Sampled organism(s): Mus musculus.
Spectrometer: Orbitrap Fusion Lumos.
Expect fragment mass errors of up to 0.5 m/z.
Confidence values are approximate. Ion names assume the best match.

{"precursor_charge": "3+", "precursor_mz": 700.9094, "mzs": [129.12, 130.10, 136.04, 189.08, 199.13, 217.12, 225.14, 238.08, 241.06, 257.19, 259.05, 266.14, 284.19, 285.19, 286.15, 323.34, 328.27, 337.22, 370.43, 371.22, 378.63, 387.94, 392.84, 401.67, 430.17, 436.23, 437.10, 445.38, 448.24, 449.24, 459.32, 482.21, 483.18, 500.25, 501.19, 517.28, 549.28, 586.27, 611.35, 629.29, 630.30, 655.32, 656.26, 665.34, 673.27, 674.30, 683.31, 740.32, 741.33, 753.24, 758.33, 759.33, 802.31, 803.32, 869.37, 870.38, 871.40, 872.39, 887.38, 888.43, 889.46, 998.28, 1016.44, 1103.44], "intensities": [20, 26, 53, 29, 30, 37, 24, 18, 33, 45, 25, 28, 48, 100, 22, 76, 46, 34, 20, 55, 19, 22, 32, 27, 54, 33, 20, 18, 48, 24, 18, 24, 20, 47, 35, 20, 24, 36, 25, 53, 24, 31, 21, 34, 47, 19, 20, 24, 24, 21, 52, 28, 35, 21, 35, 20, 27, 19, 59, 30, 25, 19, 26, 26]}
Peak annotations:
mz,ion
284.19,y2
371.22,y3
500.25,y4
629.29,y5
758.33,y6
887.38,y7
1016.44,y8
1103.44,y9
655.32,y15+++
285.19,b2
448.24,b3
998.28,b7
129.12,y1-H2O
130.10,y1-NH3
266.14,y2-H2O
482.21,y4-H2O
611.35,y5-H2O
740.32,y6-H2O
741.33,y6-NH3
430.17,b3-H2O
517.28,b4-H3PO4
259.05,b4-H3PO4++
257.19,a2
869.37,b6 or y7-H2O
136.04,immonium Y
630.30,y5 iso1
759.33,y6 iso1
888.43,y7 iso1
ID: HFYS[+79.9663]S[+79.9663]SESEEEEESHK
Probability correct: 55%
Lower-ranked matches: HFYS[+79.9663]SS[+79.9663]ESEEEEESHK 25%; HFYS[+79.9663]SSES[+79.9663]EEEEESHK 10%; HFYSS[+79.9663]S[+79.9663]ESEEEEESHK 5%
Organism: Mus musculus
Observed mass: 2099.706 Da